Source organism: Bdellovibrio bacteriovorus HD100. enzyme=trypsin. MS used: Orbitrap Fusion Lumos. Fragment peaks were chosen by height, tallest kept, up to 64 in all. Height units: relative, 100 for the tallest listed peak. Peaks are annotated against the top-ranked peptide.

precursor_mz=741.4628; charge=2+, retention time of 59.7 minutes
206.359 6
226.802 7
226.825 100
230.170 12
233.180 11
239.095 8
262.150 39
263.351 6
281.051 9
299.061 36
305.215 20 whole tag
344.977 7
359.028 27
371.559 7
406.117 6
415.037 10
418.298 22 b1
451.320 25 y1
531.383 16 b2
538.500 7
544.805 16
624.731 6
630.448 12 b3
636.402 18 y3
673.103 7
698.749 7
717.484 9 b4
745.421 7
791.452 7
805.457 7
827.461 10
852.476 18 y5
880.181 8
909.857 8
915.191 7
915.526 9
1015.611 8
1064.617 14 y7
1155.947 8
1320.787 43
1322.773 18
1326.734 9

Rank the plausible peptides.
{"(+304.21)-ILVSEGQK(+304.21)": 0.98}

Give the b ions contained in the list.
b1, b2, b3 and b4.

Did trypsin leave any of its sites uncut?
No, none.